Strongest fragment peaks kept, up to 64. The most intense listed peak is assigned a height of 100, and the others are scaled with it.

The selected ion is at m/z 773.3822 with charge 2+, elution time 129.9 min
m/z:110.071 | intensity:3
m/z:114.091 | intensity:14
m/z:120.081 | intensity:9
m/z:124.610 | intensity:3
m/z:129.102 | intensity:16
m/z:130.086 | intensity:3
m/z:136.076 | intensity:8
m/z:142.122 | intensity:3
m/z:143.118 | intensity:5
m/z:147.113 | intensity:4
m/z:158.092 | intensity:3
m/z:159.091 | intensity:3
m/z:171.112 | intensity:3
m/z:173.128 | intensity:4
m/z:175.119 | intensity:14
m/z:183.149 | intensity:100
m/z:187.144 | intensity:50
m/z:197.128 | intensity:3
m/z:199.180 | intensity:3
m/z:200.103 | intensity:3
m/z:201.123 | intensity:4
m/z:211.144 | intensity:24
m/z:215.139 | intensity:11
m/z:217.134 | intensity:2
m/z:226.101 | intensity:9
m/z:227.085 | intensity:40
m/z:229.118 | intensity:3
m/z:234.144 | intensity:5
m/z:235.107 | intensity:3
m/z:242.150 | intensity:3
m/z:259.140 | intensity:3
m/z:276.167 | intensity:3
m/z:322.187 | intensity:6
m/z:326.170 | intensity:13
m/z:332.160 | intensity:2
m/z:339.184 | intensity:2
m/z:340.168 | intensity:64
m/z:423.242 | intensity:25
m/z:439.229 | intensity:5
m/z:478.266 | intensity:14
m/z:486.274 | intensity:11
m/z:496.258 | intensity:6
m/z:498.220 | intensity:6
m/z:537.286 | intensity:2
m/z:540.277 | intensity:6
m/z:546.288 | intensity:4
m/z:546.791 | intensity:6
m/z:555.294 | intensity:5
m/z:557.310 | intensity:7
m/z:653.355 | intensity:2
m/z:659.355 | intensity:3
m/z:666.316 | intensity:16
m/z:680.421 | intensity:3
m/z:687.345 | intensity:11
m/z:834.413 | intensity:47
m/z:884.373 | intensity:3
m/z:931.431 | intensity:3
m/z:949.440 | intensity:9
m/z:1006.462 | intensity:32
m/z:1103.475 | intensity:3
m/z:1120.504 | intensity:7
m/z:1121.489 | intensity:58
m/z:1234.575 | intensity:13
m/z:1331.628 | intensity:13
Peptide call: TIPIDGN[Deamidated]FFTYTR
ID confidence: 0.99
Molecular formula: C72H104N16O22 | Theoretical neutral mass: 1544.7511 Da | Mass error: -0.8 ppm | Intensity explained: 61% | Bond coverage: 11 of 12 | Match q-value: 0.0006 | Measured neutral mass: 1544.750 Da
Fragment annotation:
immonium F 120.081
immonium Y 136.076
y1-NH3 158.092
y1 175.119
int IP-CO 183.149
a2 187.144
b2-H2O 197.128
int ID-CO 201.123
int IP 211.144
b2 215.139
int ID 229.118
y2-NH3 259.140
y2 276.167
int PID 326.170
y3 439.229
int PIDGN[Deamidated] 498.220
y4 540.277
y11++ 666.316
y5 687.345
y6 834.413
y7-H2O 931.431
y7 949.440
y8 1006.462
y9-H2O 1103.475
y9 1121.489
y10 1234.575
y11 1331.628

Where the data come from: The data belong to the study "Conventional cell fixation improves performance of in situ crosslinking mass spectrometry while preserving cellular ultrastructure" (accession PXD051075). The study's record names Escherichia coli and Homo sapiens. Sample conditions: strain: A549; material: cells; treatment: 4% formaldehyde fixation + 0.1% Triton X-100 permeabilization; dose: 1 mM labeling reagent; time: 30 min labeling; medium: Ham's F-12K with 10% FBS. The protease used was trypsin. How were the spectra acquired? On Orbitrap Eclipse, using HCD.